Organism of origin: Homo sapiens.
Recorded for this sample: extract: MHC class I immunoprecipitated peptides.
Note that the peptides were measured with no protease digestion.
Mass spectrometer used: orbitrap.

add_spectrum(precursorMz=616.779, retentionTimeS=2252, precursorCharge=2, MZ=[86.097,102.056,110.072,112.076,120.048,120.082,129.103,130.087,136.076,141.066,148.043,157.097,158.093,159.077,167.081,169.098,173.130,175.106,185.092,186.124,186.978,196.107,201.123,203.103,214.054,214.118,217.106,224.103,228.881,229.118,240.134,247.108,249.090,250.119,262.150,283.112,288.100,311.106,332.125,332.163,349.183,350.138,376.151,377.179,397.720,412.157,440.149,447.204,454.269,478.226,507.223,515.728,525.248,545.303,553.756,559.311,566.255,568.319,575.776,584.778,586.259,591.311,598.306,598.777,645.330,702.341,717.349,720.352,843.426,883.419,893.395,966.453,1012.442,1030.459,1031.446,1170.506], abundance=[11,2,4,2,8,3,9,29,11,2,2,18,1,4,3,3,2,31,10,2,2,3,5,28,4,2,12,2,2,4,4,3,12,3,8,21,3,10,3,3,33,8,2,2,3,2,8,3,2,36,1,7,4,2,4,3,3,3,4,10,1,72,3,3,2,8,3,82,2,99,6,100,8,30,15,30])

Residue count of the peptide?
A total of 10 residues.

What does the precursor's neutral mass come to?
Result 1231.543 Da; calc: (m/z − 1.00728) × 2.

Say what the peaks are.
y2	262.150
y3	349.183
y4	478.226
y5	591.311
y6	720.352
y7	883.419
y8	1030.459
y8++	515.728
y9++	566.255
b2	203.103
b3	350.138
y1-NH3	158.093
y6-H2O	702.341
y8-CH4SO	966.453
y8-H2O	1012.442
y8-NH3++	507.223
b2-H2O	185.092
b3-H2O	332.125
a2	175.106
parent-CH4SO++	584.778
internal TM[+15.9949]	249.090
internal M[+15.9949]Y-CO	283.112
internal M[+15.9949]Y	311.106
internal TM[+15.9949]Y	412.157
internal M[+15.9949]YE	440.149
immonium L/I	86.097
immonium E	102.056
immonium Y	136.076

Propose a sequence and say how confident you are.
1. TTM[+15.9949]YELESSR (confident)

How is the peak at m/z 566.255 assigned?
The ion y9++ accounts for m/z 566.255: the last 9 residues (TMYELESSR), charge 2+.

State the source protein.
Trafficking protein particle complex subunit 12 (TRAPPC12, Q8WVT3), residues 698 to 707.